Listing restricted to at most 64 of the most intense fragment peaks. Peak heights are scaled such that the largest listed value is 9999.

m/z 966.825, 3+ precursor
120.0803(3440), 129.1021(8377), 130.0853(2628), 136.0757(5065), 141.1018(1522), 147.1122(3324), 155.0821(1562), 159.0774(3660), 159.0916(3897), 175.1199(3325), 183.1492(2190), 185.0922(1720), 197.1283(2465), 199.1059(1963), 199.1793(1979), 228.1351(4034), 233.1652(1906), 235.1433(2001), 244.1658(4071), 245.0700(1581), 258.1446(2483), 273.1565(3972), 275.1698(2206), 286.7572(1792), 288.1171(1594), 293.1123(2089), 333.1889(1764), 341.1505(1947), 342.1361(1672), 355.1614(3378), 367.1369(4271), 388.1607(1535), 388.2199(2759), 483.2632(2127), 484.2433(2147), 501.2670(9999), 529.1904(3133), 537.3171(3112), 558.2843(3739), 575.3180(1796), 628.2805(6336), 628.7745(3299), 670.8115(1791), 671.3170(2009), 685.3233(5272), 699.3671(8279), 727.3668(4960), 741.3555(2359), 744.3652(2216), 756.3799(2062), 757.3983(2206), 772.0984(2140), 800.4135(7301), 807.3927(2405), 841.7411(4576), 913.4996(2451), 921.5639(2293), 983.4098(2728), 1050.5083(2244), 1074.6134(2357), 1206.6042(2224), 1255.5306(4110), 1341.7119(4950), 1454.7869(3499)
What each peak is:
147.1122  y1
275.1698  y2
501.2670  y4
699.3671  y6
800.4135  y7
913.4996  y8
273.1565  b2
727.3668  b6
1255.5306  b11
628.2805  b11^2+
741.3555  b13^2+
129.1021  y1-H2O
130.0853  y1-NH3
258.1446  y2-NH3
483.2632  y4-H2O
484.2433  y4-NH3
757.3983  y13-NH3^2+
807.3927  b7-NH3
355.1614  internal PEQ
529.1904  internal PSDND
136.0757  immonium Y
Candidate sequences:
1. (+57.02)-SKPEDLPSDNDILIVYELTPTPEQK - 0.35
Precursor neutral mass: 2897.453 Da

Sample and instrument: The sample comes from Mus musculus. Experimental condition: material: keratinocytes; genotype: Cre-inducible TurboID-MAP3K1 transgenic. The digest was prepared with trypsin. These are HCD spectra acquired on Orbitrap Eclipse.